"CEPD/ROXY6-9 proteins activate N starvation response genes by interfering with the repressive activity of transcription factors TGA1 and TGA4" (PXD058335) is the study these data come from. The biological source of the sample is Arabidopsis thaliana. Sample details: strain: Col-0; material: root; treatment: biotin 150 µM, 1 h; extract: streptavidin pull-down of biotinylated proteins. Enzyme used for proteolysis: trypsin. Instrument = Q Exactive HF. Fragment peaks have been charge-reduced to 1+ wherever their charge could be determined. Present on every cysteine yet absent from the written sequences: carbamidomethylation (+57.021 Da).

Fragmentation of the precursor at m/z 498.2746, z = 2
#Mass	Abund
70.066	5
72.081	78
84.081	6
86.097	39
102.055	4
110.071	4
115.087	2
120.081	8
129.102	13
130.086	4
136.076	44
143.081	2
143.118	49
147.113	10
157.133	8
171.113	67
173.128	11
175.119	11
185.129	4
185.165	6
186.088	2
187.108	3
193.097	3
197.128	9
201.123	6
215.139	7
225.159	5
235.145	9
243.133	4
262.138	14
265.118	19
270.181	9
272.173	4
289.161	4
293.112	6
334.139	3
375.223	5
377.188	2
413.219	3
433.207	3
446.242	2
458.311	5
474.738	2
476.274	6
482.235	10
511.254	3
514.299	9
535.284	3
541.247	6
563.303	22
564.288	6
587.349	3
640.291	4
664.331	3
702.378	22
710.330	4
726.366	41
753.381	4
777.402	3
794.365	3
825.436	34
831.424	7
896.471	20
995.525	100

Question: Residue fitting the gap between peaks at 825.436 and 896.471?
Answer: A difference of 71.035 is observed; it matches alanine (A), residue mass 71.037.

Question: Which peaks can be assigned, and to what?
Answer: {"147.113": "y1", "262.138": "y2", "375.223": "y3", "476.274": "y4", "563.303": "y5", "726.366": "y6", "825.436": "y7", "413.219": "y7^2+", "896.471": "y8", "171.113": "b2", "270.181": "b3", "129.102": "y1-H2O", "130.086": "y1-NH3", "831.424": "b8-H2O", "143.118": "a2", "197.128": "internal TI-H2O", "215.139": "internal TI", "72.081": "imm V", "84.081": "imm K-NH3", "86.097": "imm L/I", "136.076": "imm Y"}

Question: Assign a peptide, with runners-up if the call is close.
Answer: VAVYSTIDK
Posterior probability: 99%
Runners-up: none in contention

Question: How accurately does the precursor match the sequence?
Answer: The calculated m/z equals 498.2740; accordingly, the error equals +1.1 ppm.

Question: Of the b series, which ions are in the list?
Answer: b2 and b3.

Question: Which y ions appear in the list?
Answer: y1, y2, y3, y4, y5, y6, y7 and y8.